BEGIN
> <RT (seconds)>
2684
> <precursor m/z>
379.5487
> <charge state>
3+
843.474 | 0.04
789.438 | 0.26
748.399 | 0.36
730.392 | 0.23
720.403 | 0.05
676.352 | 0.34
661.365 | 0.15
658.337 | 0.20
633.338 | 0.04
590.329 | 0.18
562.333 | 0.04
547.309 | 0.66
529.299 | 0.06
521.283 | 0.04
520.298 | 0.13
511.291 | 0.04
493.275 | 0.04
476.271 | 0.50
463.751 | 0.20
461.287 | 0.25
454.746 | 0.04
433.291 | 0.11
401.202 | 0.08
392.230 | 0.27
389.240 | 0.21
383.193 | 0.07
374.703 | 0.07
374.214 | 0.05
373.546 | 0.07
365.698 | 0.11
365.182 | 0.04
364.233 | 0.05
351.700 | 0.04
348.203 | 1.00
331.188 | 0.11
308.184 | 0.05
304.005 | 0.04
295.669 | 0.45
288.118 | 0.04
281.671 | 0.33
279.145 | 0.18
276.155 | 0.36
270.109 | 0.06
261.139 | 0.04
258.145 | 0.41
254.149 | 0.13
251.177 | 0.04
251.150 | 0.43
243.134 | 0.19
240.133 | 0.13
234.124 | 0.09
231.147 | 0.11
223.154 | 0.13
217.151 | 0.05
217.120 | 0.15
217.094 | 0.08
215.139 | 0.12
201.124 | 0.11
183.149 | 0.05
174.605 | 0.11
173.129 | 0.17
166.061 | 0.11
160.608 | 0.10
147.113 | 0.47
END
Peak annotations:
147.113 y1 +K
276.155 y2 +E
389.240 y3 +L
476.271 y4 +S
547.309 y5 +A
676.352 y6 +E
789.438 y7 +L
463.751 y8 2+ +H
520.298 y9 2+ +L
348.203 b3 +PLH
174.605 b3 2+
461.287 b4 +L
231.147 b4 2+
590.329 b5 +E
295.669 b5 2+
661.365 b6 +A
331.188 b6 2+
748.399 b7 +S
374.703 b7 2+
258.145 y2-H2O
529.299 y5-H2O
658.337 y6-H2O
454.746 y8-H2O 2+
511.291 y9-H2O 2+
730.392 b7-H2O
365.698 b7-H2O 2+
843.474 b8-H2O
183.149 a2
433.291 a4
562.333 a5
720.403 a7
373.546 parent-H2O 3+
173.129 SL-CO internal
201.124 SL internal
215.139 LE-CO internal
223.154 LH-CO internal
243.134 LE internal
251.150 LH internal
270.109 EAS-H2O internal
288.118 EAS internal
364.233 LHL internal
401.202 LEAS internal
493.275 LHLE internal
Putative peptide: PLHLEASLEK [99%]
Molecular formula: C51H85N13O16 | Theoretical neutral mass: 1135.6237 Da | Precursor mass error: +0.5 ppm | Share of listed intensity explained: 81% | Cleavages seen: 9 of 9 | Residues the ladder does not order: none

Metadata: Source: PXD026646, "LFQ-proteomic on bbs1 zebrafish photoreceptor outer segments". Organism(s): Danio rerio. Sample conditions: material: photoreceptor outer segments (retina); genotype: bbs1 knockout; time: adult, 5 months; extract: sucrose gradient enriched outer segments. Digestion: trypsin. MS2 spectra: HCD, acquired on Q Exactive HF.